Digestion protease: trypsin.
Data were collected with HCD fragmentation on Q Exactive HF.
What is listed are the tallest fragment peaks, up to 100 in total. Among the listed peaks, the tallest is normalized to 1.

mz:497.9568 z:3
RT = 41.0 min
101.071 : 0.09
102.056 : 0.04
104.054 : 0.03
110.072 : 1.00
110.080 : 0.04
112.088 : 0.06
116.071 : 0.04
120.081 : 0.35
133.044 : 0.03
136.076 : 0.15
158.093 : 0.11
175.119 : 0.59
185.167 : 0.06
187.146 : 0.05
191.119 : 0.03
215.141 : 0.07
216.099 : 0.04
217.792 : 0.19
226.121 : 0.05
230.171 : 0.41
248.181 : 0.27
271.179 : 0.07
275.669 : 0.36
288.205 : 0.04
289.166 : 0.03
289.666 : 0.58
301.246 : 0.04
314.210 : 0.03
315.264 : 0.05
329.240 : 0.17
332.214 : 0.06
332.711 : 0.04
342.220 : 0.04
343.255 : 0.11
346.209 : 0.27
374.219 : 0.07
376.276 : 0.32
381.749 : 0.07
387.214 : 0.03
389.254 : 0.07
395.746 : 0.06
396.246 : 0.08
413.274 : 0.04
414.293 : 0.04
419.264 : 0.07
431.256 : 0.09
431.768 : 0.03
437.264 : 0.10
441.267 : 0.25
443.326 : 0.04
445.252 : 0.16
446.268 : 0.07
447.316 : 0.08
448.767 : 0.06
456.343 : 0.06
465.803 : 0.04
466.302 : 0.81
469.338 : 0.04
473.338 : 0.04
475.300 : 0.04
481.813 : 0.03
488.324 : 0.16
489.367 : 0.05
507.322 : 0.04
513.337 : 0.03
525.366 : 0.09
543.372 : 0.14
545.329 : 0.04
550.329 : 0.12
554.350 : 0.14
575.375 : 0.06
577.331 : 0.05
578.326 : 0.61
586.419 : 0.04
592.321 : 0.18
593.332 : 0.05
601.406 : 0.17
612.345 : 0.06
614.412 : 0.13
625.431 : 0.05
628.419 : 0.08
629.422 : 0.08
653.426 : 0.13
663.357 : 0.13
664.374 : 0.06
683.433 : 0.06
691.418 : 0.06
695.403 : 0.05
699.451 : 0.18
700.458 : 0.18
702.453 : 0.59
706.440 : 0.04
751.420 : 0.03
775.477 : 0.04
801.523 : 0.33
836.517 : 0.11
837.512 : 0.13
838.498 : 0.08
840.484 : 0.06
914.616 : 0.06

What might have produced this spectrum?
[TMT6plex]-LLSASQAFAAQR (near certain)

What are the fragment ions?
{"y(1)": 175.119, "y(3)": 374.219, "y(4)": 445.252, "y(5)": 592.321, "y(6)": 663.357, "b(1)": 343.255, "b(2)": 456.343, "b(3)": 543.372, "b(4)": 614.412, "y(1)-17": 158.093, "b(3)-18": 525.366, "b(5)-18": 683.433, "a(1)": 315.264, "a(4)": 586.419, "imm. Q": 101.071, "imm. R-17": 112.088, "imm. F": 120.081, "intact tag": 230.171}

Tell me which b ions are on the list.
b1, b2, b3 and b4.

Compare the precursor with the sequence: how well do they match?
With a calculated m/z of 497.9542, the error comes to +5.2 ppm.